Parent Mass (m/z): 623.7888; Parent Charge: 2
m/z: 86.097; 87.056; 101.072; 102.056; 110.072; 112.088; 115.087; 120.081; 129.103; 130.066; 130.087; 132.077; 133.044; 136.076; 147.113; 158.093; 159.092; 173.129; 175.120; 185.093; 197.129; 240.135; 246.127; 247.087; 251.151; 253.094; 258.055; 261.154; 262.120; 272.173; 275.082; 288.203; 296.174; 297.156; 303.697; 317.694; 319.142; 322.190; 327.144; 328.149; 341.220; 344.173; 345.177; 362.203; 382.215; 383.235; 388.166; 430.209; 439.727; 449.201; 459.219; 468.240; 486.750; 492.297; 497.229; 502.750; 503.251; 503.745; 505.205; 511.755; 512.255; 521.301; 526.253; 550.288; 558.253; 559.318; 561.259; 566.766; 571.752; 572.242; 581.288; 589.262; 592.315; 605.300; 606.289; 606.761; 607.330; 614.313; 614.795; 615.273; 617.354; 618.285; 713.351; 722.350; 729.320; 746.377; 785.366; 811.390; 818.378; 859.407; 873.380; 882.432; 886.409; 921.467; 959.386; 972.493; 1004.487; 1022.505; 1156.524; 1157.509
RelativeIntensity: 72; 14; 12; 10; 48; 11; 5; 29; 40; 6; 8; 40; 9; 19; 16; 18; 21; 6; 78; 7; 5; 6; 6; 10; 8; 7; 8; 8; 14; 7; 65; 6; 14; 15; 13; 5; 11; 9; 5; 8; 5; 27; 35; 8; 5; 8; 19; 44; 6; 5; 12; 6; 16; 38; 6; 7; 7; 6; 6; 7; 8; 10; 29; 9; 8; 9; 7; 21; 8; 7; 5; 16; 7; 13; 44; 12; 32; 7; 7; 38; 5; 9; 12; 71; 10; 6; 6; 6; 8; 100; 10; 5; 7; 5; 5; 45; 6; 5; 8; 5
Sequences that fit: {"NC[+57.0215]LHDDGFLR": 0.99}
Elemental formula: C52H79N17O17S; Calculated monoisotopic mass: 1245.5561 Da; Share of listed intensity explained: 49%; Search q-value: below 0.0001; Protein match: Inositol polyphosphate-4-phosphatase type I A (INPP4A, Q96PE3); Neutral mass: 1245.563 Da
Annotated peaks: 175.120: y(1) | 288.203: y(2) | 492.297: y(4) | 722.350: y(6) | 859.407: y(7) | 430.209: y(7)++ | 972.493: y(8) | 486.750: y(8)++ | 566.766: y(9)++ | 275.082: b(2) | 388.166: b(3) | 158.093: y(1)-NH3 | 558.253: y(9)-NH3++ | 258.055: b(2)-NH3 | 87.056: a(1) | 247.087: a(2) | 615.273: precursor-NH3++ | 251.151: LH internal | 253.094: HD internal | 86.097: immonium L/I | 110.072: immonium H | 112.088: immonium R-NH3 | 120.081: immonium F | 133.044: immonium C(cam)

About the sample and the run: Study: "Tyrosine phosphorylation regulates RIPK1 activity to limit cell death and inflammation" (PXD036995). This one is from Homo sapiens. Sample details: strain: HEK293T; material: cells; genotype: overexpression of Flag-tagged human RIPK1; treatment: anti-Flag pull-down of Flag-RIPK1; extract: anti-Flag immunoprecipitate, in-gel tryptic digest. Proteolysis was carried out with trypsin. Acquired on Orbitrap Fusion with HCD.